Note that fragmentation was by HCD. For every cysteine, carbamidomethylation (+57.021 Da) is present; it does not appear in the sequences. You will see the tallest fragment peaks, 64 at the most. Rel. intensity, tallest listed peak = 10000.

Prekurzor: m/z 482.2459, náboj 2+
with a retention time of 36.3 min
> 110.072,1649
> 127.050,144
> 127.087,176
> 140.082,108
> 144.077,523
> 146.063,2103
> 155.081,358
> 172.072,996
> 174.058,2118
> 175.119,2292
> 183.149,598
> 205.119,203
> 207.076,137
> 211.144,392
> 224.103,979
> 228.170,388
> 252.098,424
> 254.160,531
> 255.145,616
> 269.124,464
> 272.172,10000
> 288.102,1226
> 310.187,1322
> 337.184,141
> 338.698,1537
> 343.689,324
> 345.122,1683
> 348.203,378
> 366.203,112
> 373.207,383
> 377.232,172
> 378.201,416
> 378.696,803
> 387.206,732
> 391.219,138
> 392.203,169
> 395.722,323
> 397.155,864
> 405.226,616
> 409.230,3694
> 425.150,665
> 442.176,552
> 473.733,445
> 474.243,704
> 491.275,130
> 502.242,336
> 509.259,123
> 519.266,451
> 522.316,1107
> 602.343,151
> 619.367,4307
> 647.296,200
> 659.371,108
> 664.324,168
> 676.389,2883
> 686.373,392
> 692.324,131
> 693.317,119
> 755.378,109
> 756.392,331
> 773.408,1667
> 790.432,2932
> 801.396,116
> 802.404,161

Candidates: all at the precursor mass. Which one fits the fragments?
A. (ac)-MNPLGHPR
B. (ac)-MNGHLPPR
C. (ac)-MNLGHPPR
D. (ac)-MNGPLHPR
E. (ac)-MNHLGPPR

Selected: D, (ac)-MNGPLHPR. b and y ions that find a matching peak: 10 for A, 12 for B, 9 for C, 15 for D and 9 for E.

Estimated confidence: 99%
What each peak is:
- immonium H, 110.072
- internal-GP-CO, 127.087
- internal-NG-CO, 144.077
- a1, 146.063
- internal-GP, 155.081
- internal-NG, 172.072
- b1, 174.058
- y1, 175.119
- internal-PL-CO, 183.149
- internal-PL, 211.144
- y2-H2O, 254.160
- y2-NH3, 255.145
- internal-NGP, 269.124
- y2, 272.172
- b2, 288.102
- y5^2, 310.187
- y6^2, 338.698
- b3, 345.122
- internal-PLH, 348.203
- y7-NH3^2, 387.206
- y3-H2O, 391.219
- y3-NH3, 392.203
- y7^2, 395.722
- internal-GPLH, 405.226
- y3, 409.230
- b4-NH3, 425.150
- b4, 442.176
- precursor-NH3^2, 473.733
- y4, 522.316
- y5-NH3, 602.343
- y5, 619.367
- a6, 664.324
- y6, 676.389
- b6, 692.324
- y7-NH3, 773.408
- y7, 790.432